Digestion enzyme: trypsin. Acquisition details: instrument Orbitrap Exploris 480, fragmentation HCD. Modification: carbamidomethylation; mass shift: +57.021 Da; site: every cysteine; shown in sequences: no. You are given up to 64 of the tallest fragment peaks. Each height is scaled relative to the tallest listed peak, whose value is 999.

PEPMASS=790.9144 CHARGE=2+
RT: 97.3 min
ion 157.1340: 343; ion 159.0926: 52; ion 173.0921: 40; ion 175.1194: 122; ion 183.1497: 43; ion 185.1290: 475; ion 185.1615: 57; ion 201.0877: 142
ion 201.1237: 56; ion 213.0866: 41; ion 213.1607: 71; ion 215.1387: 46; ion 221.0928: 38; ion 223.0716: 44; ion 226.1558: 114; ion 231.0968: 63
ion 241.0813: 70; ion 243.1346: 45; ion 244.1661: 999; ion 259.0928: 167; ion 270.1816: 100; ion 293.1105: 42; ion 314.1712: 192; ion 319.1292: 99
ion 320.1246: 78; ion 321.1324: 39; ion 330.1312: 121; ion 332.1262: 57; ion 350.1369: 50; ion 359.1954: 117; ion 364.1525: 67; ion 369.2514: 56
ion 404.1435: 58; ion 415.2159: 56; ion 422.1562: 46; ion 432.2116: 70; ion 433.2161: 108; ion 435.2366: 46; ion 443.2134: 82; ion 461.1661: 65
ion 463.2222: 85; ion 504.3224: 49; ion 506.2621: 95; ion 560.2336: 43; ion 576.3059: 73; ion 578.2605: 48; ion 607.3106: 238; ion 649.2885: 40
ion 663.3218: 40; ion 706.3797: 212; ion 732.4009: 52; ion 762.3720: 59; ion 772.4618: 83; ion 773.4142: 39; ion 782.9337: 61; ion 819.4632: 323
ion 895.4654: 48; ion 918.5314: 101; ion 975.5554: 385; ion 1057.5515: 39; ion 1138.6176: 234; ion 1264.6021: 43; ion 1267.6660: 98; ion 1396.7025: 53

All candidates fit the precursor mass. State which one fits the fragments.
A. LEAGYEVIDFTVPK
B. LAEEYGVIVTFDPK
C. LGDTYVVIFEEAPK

LAEEYGVIVTFDPK, labeled B.

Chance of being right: 99%
Assignments: a2+ 157.1340, int(AE-CO) 173.0921, b2+ 185.1290, int(AE) 201.0877, int(VT) 201.1237, int(DP) 213.0866, int(VI) 213.1607, int(YG) 221.0928, y2-H2O+ 226.1558, int(EE-CO) 231.0968, int(EE-H2O) 241.0813, y2+ 244.1661, int(EE) 259.0928, int(GVI) 270.1816, b3+ 314.1712, int(AEE) 330.1312, int(EYG-H2O) 332.1262, int(EYG) 350.1369, y3+ 359.1954, int(TFD) 364.1525, int(GVIV) 369.2514, int(EEY-H2O) 404.1435, int(EEY) 422.1562, b4+ 443.2134, int(VTFD) 463.2222, y4+ 506.2621, y5+ 607.3106, y6+ 706.3797, b7+ 762.3720, y7+ 819.4632, y8+ 918.5314, y9+ 975.5554, b10-H2O+ 1057.5515, y10+ 1138.6176, y11+ 1267.6660, y12+ 1396.7025